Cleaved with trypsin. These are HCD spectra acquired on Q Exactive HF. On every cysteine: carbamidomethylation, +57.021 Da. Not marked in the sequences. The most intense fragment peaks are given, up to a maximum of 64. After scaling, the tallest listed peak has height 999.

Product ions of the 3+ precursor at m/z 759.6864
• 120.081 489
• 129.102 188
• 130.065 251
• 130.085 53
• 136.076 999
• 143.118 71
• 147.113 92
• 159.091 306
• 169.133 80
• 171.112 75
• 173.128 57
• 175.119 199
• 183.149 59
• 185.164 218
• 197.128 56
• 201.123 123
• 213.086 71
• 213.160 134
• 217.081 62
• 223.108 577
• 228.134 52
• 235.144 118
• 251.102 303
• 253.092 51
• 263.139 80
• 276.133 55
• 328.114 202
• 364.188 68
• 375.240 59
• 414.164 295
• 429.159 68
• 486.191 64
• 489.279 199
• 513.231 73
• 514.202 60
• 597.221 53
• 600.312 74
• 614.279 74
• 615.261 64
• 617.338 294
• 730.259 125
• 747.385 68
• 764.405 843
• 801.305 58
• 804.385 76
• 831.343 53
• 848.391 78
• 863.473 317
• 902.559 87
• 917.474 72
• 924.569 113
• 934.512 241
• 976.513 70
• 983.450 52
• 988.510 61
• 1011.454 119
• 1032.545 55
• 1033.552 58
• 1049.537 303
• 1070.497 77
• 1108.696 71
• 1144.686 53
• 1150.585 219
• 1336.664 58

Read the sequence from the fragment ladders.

With a charge of 3+, the precursor at m/z 759.6864 amounts to 2276.037 Da as a neutral molecule.

y series, C-terminal end first, starting from the mass of water plus a proton (19.018):
y1 175.119: +156.101 = R
y3 375.240: +200.121 = a mass that would fit L/I + S, or T + V
y4 489.279: +114.039 = N
y5 617.338: +128.059 = Q
y6 764.405: +147.067 = F
y7 863.473: +99.068 = V
y8 934.512: +71.039 = A
y9 1049.537: +115.025 = D
y10 1150.585: +101.048 = T
y11 1336.664: +186.079 = W
Taking the last y ion from MH+ leaves 940.38 = residues not identified by this step

We read the b series from the N-terminus, starting from a proton (1.007):
b2 251.102: +250.095 = a mass that would fit S + Y
b3 414.164: +163.062 = Y
b4 513.231: +99.067 = V
b5 614.279: +101.048 = T

Between the cleavages of b 614.279 and y 1336.664, by the precursor mass: 327.11 = residues not identified by this step

Result: <250.095>YVT<327.11>WTDAVFQN<200.121>R, incomplete where a mass is shown.

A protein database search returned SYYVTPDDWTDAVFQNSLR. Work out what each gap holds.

The gap of 250.095 is SY, calculated 250.095.
The gap of 327.11 is PDD, calculated 327.107.
The gap of 200.121 is SL, calculated 200.116.
Total: 2276.039 Da calculated, 2276.037 Da from the precursor.

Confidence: very high
Marked peaks: 120.081: imm F, 136.076: imm Y, 143.118: internal-AV-CO, 159.091: imm W, 171.112: internal-AV, 173.128: internal-VT-CO, 175.119: y1, 201.123: internal-VT, 213.086: internal-PD, 217.081: internal-TD, 223.108: a2, 235.144: internal-YV-CO, 251.102: b2, 263.139: internal-YV, 276.133: internal-FQ, 328.114: internal-PDD, 364.188: internal-YVT, 375.240: y3, 414.164: b3, 429.159: internal-TPDD, 489.279: y4, 513.231: b4, 600.312: y5-NH3, 614.279: b5, 617.338: y5, 747.385: y6-NH3, 764.405: y6, 863.473: y7, 917.474: y8-NH3, 934.512: y8, 1049.537: y9, 1150.585: y10, 1336.664: y11